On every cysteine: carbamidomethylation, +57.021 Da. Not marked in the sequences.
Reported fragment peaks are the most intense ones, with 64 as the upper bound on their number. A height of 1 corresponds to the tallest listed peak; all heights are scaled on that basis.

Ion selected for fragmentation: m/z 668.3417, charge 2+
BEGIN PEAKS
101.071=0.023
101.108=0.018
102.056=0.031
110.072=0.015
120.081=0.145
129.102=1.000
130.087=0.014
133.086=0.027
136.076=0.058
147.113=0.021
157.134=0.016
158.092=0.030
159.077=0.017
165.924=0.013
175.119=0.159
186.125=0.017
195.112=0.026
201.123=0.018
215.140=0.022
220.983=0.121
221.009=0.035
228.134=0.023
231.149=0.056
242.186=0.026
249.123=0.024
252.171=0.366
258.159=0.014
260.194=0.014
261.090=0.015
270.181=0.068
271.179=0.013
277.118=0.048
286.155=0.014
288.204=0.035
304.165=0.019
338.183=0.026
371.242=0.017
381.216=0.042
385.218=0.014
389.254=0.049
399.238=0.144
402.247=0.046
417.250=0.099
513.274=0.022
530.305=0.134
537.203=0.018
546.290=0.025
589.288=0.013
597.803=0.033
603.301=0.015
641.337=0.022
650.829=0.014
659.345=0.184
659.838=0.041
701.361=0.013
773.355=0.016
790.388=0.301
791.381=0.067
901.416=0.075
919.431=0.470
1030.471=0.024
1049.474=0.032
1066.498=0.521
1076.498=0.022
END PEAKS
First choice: (fo)-IKFEMEQNLR
Assignment confidence: 90%
Modifications: formylation on the N-terminus; Theoretical neutral mass: 1334.6653 Da; Precursor error: +2.7 ppm; Share of listed intensity explained: 65%; Cleavages seen: 9 of 9; Organism: Homo sapiens; Order not fixed by the main ion series: none
Ions assigned:
BEGIN PEAKS
101.071=0.023 = immonium Q
101.108=0.018 = immonium K
102.056=0.031 = immonium E
110.072=0.015 = ?
120.081=0.145 = immonium F
129.102=1.000 = ?
130.087=0.014 = ?
133.086=0.027 = ?
136.076=0.058 = ?
147.113=0.021 = ?
157.134=0.016 = ?
158.092=0.030 = y1-NH3
159.077=0.017 = ?
165.924=0.013 = ?
175.119=0.159 = y1
186.125=0.017 = ?
195.112=0.026 = ?
201.123=0.018 = ?
215.140=0.022 = ?
220.983=0.121 = ?
221.009=0.035 = ?
228.134=0.023 = internal NL
231.149=0.056 = ?
242.186=0.026 = a2
249.123=0.024 = internal FE-CO
252.171=0.366 = b2-H2O
258.159=0.014 = ?
260.194=0.014 = ?
261.090=0.015 = internal EM
270.181=0.068 = b2
271.179=0.013 = y2-NH3
277.118=0.048 = internal FE
286.155=0.014 = ?
288.204=0.035 = y2
304.165=0.019 = ?
338.183=0.026 = ?
371.242=0.017 = ?
381.216=0.042 = ?
385.218=0.014 = y3-NH3
389.254=0.049 = a3
399.238=0.144 = b3-H2O
402.247=0.046 = y3
417.250=0.099 = b3
513.274=0.022 = y4-NH3
530.305=0.134 = y4
537.203=0.018 = internal FEME
546.290=0.025 = b4
589.288=0.013 = y9-NH3++
597.803=0.033 = y9++
603.301=0.015 = ?
641.337=0.022 = y5-H2O
650.829=0.014 = ?
659.345=0.184 = y5
659.838=0.041 = ?
701.361=0.013 = ?
773.355=0.016 = y6-NH3
790.388=0.301 = y6
791.381=0.067 = ?
901.416=0.075 = y7-H2O
919.431=0.470 = y7
1030.471=0.024 = b8-H2O
1049.474=0.032 = y8-NH3
1066.498=0.521 = y8
1076.498=0.022 = ?
END PEAKS

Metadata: The origin of the sample is Toxoplasma gondii RH. The sample: strain: RH TIR1; material: tachyzoites grown in human foreskin fibroblasts; genotype: parental (RHTIR1); treatment: no auxin (IAA); time: 48 h post-infection; extract: anti-HA immunoprecipitate. Peptides were generated by digestion with trypsin. Instrument: Q Exactive HF (fragmentation by HCD).